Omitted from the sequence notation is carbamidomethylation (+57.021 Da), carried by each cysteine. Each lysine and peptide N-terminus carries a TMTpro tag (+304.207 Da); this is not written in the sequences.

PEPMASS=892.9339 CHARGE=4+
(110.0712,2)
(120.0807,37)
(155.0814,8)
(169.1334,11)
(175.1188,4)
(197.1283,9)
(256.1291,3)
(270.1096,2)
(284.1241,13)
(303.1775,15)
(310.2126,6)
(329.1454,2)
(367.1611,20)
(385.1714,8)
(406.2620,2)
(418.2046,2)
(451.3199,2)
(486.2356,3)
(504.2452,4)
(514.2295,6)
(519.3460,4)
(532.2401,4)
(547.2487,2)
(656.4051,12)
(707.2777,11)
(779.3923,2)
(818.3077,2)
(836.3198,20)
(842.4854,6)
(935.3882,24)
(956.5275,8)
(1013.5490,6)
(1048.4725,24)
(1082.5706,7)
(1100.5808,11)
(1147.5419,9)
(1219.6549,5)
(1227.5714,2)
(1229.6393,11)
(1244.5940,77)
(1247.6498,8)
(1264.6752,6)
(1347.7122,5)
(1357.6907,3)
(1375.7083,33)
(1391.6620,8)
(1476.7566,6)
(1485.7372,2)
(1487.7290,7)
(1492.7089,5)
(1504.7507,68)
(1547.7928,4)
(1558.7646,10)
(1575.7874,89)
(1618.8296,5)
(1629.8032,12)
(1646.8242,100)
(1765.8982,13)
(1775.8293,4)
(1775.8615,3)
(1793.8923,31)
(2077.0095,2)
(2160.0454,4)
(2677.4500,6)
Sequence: TIHWNGSFQEAAFPGETFPVLVECEDGAR
Assignment confidence: 99%
PTMs: only the fixed ones
Monoisotopic mass: 3567.7054 Da
Matched intensity: 93%
Cleavages seen: 25 of 28
From protein: Polyamine oxidase (Paox, A0A8I6AEP5)
Residues: 302-330
Labelled peaks:
(110.0712,2) "immonium H"
(120.0807,37) "immonium F"
(155.0814,8) "internal-PG"
(169.1334,11) "internal-PV-CO"
(175.1188,4) "y1"
(197.1283,9) "internal-PV"
(256.1291,3) "?"
(270.1096,2) "?"
(284.1241,13) "internal-PGE"
(303.1775,15) "y3"
(310.2126,6) "internal-PVL"
(329.1454,2) "internal-QEA"
(367.1611,20) "?"
(385.1714,8) "internal-PGET"
(406.2620,2) "b1"
(418.2046,2) "y4"
(451.3199,2) "?"
(486.2356,3) "?"
(504.2452,4) "?"
(514.2295,6) "?"
(519.3460,4) "b2"
(532.2401,4) "internal-PGETF"
(547.2487,2) "y5"
(656.4051,12) "b3"
(707.2777,11) "y6"
(779.3923,2) "b11-H2O++"
(818.3077,2) "y7-H2O"
(836.3198,20) "y7"
(842.4854,6) "b4"
(935.3882,24) "y8"
(956.5275,8) "b5"
(1013.5490,6) "b6"
(1048.4725,24) "y9"
(1082.5706,7) "b7-H2O"
(1100.5808,11) "b7"
(1147.5419,9) "y10"
(1219.6549,5) "a8"
(1227.5714,2) "y11-NH3"
(1229.6393,11) "b8-H2O"
(1244.5940,77) "y11"
(1247.6498,8) "b8"
(1264.6752,6) "?"
(1347.7122,5) "a9"
(1357.6907,3) "b9-H2O"
(1375.7083,33) "b9"
(1391.6620,8) "y12"
(1476.7566,6) "a10"
(1485.7372,2) "?"
(1487.7290,7) "b10-NH3"
(1492.7089,5) "y13"
(1504.7507,68) "b10"
(1547.7928,4) "a11"
(1558.7646,10) "b11-NH3"
(1575.7874,89) "b11"
(1618.8296,5) "a12"
(1629.8032,12) "b12-NH3"
(1646.8242,100) "b12"
(1765.8982,13) "a13"
(1775.8293,4) "y16"
(1775.8615,3) "?"
(1793.8923,31) "b13"
(2077.0095,2) "b16"
(2160.0454,4) "b17-H2O"
(2677.4500,6) "?"

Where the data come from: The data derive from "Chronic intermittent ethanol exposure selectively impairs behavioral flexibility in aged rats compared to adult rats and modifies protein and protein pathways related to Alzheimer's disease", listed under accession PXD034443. The biological material was derived from Rattus norvegicus. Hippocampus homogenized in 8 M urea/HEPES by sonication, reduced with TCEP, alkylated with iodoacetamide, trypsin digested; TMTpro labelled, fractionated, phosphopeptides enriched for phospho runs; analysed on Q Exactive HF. Conditions of this sample: material: hippocampus; time: young adult (8 weeks old at start); tmt mix: ethanol gavage and water gavage rats; fraction: 23. For digestion, trypsin was used. The spectra were recorded on Q Exactive HF.